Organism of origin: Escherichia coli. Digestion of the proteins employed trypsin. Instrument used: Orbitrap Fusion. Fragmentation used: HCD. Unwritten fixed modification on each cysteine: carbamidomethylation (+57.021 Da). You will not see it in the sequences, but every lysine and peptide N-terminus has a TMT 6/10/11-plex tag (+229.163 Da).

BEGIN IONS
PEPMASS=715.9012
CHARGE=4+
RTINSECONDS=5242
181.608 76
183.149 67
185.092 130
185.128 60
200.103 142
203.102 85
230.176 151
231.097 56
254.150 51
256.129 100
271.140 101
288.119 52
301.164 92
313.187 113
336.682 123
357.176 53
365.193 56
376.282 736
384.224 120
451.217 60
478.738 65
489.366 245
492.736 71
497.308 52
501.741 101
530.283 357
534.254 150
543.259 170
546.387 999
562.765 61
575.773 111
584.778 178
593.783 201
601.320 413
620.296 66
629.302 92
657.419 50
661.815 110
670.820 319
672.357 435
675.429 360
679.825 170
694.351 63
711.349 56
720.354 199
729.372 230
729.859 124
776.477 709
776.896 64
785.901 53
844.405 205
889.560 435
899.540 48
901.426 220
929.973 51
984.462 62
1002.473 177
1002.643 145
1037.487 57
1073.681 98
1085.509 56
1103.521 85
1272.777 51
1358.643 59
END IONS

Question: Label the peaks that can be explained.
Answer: 376.282 [y1+ +K]; 489.366 [y2+ +L]; 546.387 [y3+ +G]; 675.429 [y4+ +E]; 776.477 [y5+ +T]; 889.560 [y6+ +I]; 1002.643 [y7+ +I]; 1073.681 [y8+ +A]; 1272.777 [y10+ +AQ]; 530.283 [b3+ +AND]; 601.320 [b4+ +A]; 672.357 [b5+ +A]; 729.372 [b6+ +G]; 844.405 [b7+ +D]; 901.426 [b8+ +G]; 1002.473 [b9+ +T]; 1103.521 [b10+ +T]; 657.419 [y4-H2O+]; 984.462 [b9-H2O+]; 1085.509 [b10-H2O+]; 1358.643 [b13-H2O+]; 185.092 [internal TT-H2O]; 185.128 [internal LA]; 200.103 [internal AQ]; 203.102 [internal TT]; 231.097 [internal TE]; 271.140 [internal AQA]; 288.119 [internal TEG]; 313.187 [internal LAQ]; 384.224 [internal LAQA]

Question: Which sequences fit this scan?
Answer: ANDAAGDGTTTATVLAQAIITEGLK
Estimated confidence: 0.99

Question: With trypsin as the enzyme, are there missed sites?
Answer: None.

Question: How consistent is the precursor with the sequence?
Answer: Referenced to the computed m/z of 715.8972, the error is +5.7 ppm.

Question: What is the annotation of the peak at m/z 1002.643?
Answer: m/z 1002.643 = y7+; the last 7 residues (IITEGLK), charge 1+.

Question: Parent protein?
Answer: Chaperonin GroEL (groEL, P0A6F7), residues 81 to 105.